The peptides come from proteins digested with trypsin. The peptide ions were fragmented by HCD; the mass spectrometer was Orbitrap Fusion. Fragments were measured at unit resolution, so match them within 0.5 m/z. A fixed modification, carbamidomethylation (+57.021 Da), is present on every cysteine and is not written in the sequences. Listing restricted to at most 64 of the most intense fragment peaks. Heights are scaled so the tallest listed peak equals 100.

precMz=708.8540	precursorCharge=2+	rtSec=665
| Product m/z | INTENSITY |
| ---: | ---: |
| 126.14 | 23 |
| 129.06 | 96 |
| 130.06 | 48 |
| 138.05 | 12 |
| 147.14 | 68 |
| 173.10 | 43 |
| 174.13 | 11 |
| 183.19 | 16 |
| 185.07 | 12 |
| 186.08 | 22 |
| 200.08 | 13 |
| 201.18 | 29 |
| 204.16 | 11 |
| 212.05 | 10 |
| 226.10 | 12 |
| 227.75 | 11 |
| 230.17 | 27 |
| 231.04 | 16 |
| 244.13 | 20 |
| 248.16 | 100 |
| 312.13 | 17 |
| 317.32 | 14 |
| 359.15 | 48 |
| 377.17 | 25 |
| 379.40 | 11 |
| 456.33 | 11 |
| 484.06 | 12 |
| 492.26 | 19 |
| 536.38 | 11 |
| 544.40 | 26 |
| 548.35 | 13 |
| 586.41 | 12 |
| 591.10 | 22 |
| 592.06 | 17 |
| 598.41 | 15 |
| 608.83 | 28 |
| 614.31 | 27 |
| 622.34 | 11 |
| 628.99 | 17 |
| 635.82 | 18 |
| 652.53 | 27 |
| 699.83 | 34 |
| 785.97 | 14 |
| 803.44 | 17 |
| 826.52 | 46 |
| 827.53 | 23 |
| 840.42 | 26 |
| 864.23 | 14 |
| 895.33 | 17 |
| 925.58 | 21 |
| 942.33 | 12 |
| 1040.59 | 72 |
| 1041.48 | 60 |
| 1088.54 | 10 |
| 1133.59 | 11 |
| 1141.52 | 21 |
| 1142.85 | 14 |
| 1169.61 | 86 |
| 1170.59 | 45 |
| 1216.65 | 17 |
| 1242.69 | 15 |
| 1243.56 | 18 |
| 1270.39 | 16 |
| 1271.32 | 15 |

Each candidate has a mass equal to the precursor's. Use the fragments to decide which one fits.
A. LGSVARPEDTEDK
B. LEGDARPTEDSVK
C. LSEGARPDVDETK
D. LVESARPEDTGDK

LSEGARPDVDETK, listed as C.

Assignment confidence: 99%
Fragment matches:
- 129.06: y1-18
- 147.14: y1
- 173.10: a2
- 183.19: b2-18
- 201.18: b2
- 230.17: y2-18
- 248.16: y2
- 312.13: b3-18
- 359.15: a4 or y3-18
- 377.17: y3
- 492.26: y4
- 544.40: y10^2+
- 608.83: y11^2+
- 614.31: b6
- 635.82: b12^2+
- 652.53: y12^2+
- 699.83: precursor-18^2+
- 803.44: y7
- 826.52: b8
- 827.53: b8 isotope
- 925.58: b9
- 1040.59: b10
- 1041.48: b10 isotope
- 1169.61: b11
- 1170.59: b11 isotope
- 1216.65: y11